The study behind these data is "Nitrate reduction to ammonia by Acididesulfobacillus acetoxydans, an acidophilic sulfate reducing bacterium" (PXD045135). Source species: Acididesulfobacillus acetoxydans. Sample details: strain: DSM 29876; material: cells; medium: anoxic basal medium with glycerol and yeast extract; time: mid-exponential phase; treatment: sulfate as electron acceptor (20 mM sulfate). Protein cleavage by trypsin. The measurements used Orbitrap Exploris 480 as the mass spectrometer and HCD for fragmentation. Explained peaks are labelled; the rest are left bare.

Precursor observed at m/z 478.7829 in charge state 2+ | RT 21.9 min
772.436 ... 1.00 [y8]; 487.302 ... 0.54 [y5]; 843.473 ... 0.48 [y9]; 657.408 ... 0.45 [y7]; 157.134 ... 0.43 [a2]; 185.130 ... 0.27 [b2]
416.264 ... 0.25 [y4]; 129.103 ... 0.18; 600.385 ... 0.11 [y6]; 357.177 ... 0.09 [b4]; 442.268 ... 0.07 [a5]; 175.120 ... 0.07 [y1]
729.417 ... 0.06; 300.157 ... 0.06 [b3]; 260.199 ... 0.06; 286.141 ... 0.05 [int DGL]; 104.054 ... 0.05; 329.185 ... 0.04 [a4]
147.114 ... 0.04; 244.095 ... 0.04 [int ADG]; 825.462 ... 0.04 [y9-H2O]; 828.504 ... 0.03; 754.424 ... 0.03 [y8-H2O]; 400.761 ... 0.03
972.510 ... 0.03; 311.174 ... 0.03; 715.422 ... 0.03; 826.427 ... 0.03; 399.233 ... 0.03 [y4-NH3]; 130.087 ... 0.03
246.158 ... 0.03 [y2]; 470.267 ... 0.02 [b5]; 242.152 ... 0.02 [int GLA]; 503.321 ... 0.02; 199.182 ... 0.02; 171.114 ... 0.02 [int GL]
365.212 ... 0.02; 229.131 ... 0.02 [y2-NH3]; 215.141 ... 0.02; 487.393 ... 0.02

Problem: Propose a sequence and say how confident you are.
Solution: LADGLAGLAR
Reliability: secure
Next best: n/a
Apparently also in the isolation window: MKIKDVIIENPEKDLK (4+, m/z 479.03): y1 147.114, y2 260.199, y4 503.321, b6 715.422, y6 729.417, b7 828.504, y8 972.510